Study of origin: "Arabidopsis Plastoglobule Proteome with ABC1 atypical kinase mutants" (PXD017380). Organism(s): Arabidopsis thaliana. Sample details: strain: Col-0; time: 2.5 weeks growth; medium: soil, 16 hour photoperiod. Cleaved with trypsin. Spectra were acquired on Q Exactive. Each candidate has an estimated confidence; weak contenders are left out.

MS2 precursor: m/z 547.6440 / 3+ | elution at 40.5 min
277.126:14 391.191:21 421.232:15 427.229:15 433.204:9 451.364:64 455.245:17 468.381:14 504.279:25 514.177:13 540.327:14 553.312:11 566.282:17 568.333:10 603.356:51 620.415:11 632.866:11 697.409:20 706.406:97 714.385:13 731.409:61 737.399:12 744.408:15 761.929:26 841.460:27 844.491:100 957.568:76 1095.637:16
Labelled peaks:
- 391.19: y3
- 504.28: y4
- 603.36: y5
- 731.41: y6
- 844.49: y7
- 957.57: y8
- 632.87: y11(2+)
- 706.41: y12(2+)
- 714.39: y6-NH3
- 697.41: y12-H2O(2+)
- 761.93: y13-NH3(2+)
Interpretation: TQFGLHLLQVLSER, 99%
Theoretical neutral mass: 1639.9046 Da
Explained intensity: 63%
Neutral mass: 1639.910 Da
Residues the ladder does not order: T1-Q2, G4-H6, S12-R14